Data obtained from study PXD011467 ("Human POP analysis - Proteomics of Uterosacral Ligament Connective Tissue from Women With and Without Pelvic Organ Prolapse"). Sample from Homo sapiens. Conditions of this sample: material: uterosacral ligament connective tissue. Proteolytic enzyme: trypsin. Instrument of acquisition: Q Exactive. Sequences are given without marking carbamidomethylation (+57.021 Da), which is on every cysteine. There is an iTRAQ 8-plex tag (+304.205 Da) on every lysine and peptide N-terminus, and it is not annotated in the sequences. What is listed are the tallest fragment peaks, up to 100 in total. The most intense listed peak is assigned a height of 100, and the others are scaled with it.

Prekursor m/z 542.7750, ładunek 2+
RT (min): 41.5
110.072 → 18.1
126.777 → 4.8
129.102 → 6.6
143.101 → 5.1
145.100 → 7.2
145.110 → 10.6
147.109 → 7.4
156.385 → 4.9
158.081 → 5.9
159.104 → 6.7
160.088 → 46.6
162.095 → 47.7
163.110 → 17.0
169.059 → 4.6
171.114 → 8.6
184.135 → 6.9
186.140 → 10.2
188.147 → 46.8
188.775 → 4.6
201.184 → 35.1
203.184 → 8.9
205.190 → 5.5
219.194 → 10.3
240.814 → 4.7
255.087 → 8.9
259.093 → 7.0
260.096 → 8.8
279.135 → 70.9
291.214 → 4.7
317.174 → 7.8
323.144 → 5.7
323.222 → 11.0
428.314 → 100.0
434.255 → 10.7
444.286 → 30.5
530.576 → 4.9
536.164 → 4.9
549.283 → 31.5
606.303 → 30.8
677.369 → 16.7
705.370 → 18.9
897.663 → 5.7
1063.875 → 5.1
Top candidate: EDGVTPY [0.95]
Modified residues: only the fixed ones
Formula: C41[13C]7H73N10[15N]O17
Matched intensity: 23%
Bond coverage: 5 of 6
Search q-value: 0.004
Annotated peaks:
  279.14 y2
  434.26 b1
  549.28 b2
  606.30 b3
  705.37 b4